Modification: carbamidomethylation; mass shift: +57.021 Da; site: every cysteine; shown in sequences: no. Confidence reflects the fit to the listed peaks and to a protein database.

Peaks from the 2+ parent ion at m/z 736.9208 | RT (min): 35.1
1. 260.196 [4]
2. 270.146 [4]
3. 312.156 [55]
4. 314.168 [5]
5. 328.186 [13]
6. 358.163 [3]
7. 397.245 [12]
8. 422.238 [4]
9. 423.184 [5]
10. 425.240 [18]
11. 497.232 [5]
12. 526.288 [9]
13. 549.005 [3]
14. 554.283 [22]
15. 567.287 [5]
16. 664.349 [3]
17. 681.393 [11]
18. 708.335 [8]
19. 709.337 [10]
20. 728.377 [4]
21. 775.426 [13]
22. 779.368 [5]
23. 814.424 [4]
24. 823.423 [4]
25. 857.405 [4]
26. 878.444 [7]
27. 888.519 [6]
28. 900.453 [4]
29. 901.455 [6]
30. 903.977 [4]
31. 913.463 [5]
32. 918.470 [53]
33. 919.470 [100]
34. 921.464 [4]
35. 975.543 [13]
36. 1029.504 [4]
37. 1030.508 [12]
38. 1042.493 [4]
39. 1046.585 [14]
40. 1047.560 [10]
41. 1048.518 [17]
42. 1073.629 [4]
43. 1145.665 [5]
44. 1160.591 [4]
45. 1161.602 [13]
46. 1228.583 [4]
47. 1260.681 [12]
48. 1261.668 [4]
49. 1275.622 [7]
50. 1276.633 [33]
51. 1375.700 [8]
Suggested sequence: LVDVASLSLEALSR
Assignment confidence: 90%
Elemental formula: C64H113N17O22 | Theoretical neutral mass: 1471.8246 Da | Precursor error: +1.7 ppm | Cleavages seen: 6 of 13 | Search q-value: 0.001 | Precursor neutral mass: 1471.827 Da | Residues whose order the peaks leave open: L1-V2, S8-R14
Peak annotations: 1046.585: y10 | 975.543: y9 | 328.186: b3 | 775.426: y7 | 1260.681: y12 | 888.519: y8 | 1145.665: y11

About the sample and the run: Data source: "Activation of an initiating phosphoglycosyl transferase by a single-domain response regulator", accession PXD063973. Biological source: Myxococcus xanthus DK 1622. Sample details: strain: DK1622 background; material: cells. Cleaved with trypsin. Precursors were fragmented using HCD; instrument: Orbitrap Exploris 480.